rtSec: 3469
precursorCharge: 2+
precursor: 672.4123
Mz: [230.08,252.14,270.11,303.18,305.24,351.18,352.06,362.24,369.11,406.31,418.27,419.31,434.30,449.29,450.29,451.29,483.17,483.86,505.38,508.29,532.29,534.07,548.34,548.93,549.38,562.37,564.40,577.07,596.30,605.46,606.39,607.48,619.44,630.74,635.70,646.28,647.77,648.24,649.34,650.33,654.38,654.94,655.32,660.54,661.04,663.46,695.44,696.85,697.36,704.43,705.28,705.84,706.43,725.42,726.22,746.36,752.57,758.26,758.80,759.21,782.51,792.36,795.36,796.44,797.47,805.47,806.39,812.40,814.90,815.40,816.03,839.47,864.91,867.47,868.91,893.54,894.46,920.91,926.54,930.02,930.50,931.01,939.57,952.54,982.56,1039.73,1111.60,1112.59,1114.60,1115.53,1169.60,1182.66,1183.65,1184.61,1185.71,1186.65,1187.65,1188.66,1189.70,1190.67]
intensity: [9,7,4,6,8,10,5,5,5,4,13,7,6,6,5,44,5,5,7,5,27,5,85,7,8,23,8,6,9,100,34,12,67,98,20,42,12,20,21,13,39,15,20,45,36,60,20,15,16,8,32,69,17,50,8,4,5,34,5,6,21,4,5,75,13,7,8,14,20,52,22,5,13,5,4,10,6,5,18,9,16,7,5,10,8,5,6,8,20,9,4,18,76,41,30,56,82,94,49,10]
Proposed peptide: (+304.21)-SGLYPAK(+304.21)
Match confidence: 0.90
Could also be: nothing close
Taxon: Streptomyces formicae
Order not fixed by the main ion series: P5-A6
Peak labels: {"451.29": "y1", "619.44": "y3", "782.51": "y4", "952.54": "y6", "449.29": "b2", "562.37": "b3", "725.42": "b4", "893.54": "b6", "434.30": "y1-NH3", "505.38": "y2-NH3", "663.46": "precursor-H2O(2+)", "726.22": "b4 isotope", "894.46": "b6 isotope"}

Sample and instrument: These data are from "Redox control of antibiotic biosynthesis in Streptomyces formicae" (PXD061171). Sample species: Streptomyces formicae. The sample: material: whole-cell biomass; medium: SFM agar; time: 5 days growth. The peptides come from proteins digested with trypsin. Instrument: Orbitrap Eclipse; fragmentation: CID. Fragments were measured at unit resolution, so match them within 0.5 m/z.